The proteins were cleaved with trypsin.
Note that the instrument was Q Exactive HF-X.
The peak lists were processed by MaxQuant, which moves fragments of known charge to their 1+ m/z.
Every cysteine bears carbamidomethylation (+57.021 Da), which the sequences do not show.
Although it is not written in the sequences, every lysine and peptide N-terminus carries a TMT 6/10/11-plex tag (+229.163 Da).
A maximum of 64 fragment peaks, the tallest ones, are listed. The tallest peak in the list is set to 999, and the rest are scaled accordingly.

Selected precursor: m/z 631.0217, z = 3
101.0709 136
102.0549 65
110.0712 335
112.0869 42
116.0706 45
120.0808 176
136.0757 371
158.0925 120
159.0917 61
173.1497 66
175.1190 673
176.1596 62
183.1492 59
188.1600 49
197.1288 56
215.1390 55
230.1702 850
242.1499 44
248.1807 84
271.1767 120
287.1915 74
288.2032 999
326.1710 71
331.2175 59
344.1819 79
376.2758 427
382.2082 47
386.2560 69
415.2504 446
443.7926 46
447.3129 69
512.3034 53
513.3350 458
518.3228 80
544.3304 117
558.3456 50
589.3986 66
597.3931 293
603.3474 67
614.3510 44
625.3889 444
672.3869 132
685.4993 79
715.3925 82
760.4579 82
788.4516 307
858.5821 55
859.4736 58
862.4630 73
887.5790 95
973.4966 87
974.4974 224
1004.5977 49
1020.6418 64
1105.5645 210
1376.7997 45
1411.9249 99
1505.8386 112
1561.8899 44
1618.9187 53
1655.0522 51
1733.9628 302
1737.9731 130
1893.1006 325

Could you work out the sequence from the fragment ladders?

The neutral mass calculated from the precursor m/z 631.0217 and charge 3+ is 1890.043 Da.

y ladder from the C-terminus, baseline water + proton = 19.018:
y1 376.2758: +357.2580 = K(+229.16)
y2 513.3350: +137.0592 = H
y4 715.3925: +202.0575 = a gap that fits D + S (order open)
y5 862.4630: +147.0705 = F
Subtract the last y ion from the whole peptide (MH+): 1028.59 = an open gap

The b-ion series, read from the N-terminus, with a start of 1.007 (one proton):
b1 287.1915: +286.1842 = G with the terminal +229.16
b2 415.2504: +128.0589 = Q
b3 512.3034: +97.0530 = P
b4 625.3889: +113.0855 = L/I
b5 788.4516: +163.0627 = Y

From b 788.4516, y 862.4630 and the neutral mass: 241.14 = a gap that fits L/I + Q (order open)

Reading, N- to C-terminus: GQPLY[241.14 Da]F[202.0575 Da]HK (unresolved stretches are given as masses). I and L are not distinguished.

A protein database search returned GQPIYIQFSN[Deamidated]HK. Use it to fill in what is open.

The gap of 241.14 is IQ, calculated 241.143.
The gap of 202.0575 is SN[Deamidated], calculated 202.059.
The peptide's calculated mass is 1890.041 Da.

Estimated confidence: 98%
Peaks accounted for:
101.0709: imm. Q
110.0712: imm. H
120.0808: imm. F
136.0757: imm. Y
230.1702: whole tag
287.1915: b_1
376.2758: y_1
415.2504: b_2
512.3034: b_3
513.3350: y_2
597.3931: a_4
625.3889: b_4
715.3925: y_4
760.4579: a_5
788.4516: b_5
862.4630: y_5
973.4966: y_6-NH3